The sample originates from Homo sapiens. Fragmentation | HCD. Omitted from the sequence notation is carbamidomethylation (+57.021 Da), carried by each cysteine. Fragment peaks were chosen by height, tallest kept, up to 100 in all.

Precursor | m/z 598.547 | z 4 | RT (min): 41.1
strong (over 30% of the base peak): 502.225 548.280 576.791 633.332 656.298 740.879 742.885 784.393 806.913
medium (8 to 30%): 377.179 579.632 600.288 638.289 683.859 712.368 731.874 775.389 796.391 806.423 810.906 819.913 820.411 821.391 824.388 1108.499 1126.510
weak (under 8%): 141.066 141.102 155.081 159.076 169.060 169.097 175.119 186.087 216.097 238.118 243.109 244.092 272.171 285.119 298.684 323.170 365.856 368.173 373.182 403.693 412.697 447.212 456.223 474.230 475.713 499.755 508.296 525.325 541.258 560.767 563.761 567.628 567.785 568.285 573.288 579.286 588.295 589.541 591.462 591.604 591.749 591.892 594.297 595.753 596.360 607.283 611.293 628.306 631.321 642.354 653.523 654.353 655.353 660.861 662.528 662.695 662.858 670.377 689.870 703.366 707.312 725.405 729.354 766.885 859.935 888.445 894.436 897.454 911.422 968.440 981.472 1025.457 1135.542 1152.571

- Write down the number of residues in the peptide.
  Residues: 24.

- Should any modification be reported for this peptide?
  No reportable modification.

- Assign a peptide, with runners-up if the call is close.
  1. RDTEPGPASGGTLGPSGEEAPRPR: very strong

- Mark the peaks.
  141.066 is internal-AS-H2O, 141.102 is internal-PA-CO, 155.081 is internal-PG, 159.076 is internal-AS, 169.097 is internal-PA, 175.119 is y1, 216.097 is internal-ASG, 272.171 is y2, 298.684 is y5++, 323.170 is internal-PGPA, 365.856 is y10+++, 368.173 is b7-H2O++, 373.182 is b3, 377.179 is b7++, 403.693 is b8-H2O++, 412.697 is b8++, 447.212 is b9-H2O++, 474.230 is a4, 499.755 is y9++, 502.225 is b4, 508.296 is y4-NH3, 525.325 is y4, 548.280 is y10++, 563.761 is b12++, 567.785 is y11-H2O++, 568.285 is y11-H2O++ isotope, 576.791 is y11++, 596.360 is y5, 611.293 is b13-H2O++, 628.306 is a6, 633.332 is y12++, 638.289 is b6-H2O, 656.298 is b6, 683.859 is y13++, 703.366 is y14-H2O++, 712.368 is y14++, 725.405 is y6, 731.874 is y15-H2O++, 740.879 is y15++, 775.389 is y16-H2O++, 784.393 is y16++, 796.391 is a8, 810.906 is y17-H2O++, 819.913 is y17++, 820.411 is y17++ isotope, 824.388 is b8, 894.436 is y8-NH3, 911.422 is b9, 968.440 is b10, 981.472 is y9-NH3, 1025.457 is b11, 1108.499 is b12-H2O, 1126.510 is b12, 1135.542 is y11-NH3, 1152.571 is y11

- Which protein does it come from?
  Protein MTSS 2 (MTSS2, Q765P7), residues 403 to 426.